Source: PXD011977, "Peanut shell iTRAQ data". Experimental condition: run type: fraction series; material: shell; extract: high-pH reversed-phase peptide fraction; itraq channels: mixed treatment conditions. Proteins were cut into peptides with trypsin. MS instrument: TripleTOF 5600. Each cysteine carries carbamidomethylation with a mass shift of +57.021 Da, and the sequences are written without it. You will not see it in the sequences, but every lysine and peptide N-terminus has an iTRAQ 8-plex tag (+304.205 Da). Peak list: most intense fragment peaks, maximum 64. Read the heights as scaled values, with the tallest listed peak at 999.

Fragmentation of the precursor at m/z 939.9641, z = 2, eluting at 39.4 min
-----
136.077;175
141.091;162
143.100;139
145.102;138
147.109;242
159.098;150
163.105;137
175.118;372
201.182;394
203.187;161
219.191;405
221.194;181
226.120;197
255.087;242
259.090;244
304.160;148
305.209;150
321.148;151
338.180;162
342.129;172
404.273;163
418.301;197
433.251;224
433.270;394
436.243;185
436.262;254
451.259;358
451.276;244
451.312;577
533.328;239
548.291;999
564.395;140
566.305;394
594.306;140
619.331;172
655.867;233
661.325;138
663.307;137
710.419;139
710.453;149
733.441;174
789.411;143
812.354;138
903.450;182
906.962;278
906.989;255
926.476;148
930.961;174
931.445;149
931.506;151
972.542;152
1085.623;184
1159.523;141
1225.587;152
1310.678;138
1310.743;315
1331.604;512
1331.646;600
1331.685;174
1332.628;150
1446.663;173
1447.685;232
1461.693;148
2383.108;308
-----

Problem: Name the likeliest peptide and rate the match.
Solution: QN(+0.98)ATSFLMDDIYR (confidence 0.99)

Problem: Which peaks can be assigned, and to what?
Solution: 136.077 [Y immonium], 175.118 [y1], 305.209 [intact tag], 321.148 [y2-NH3], 338.180 [y2], 433.251 [y3-H2O], 433.270 [b1], 451.259 [y3], 548.291 [b2], 566.305 [y4], 619.331 [b3], 663.307 [y5-H2O], 789.411 [b5-H2O], 812.354 [y6], 930.961 [precursor-H2O++], 931.445 [precursor-NH3++], 1159.523 [y9], 1331.646 [y11], 1446.663 [y12]

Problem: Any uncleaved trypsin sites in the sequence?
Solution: Zero missed sites.

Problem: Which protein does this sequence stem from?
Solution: Pyrophosphate--fructose 6-phosphate 1-phosphotransferase subunit alpha (PFP-ALPHA, A0A445B0R4), residues 587 to 599.

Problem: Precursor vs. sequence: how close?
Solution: The error is 0.0 ppm, given a calculated m/z of 939.9641.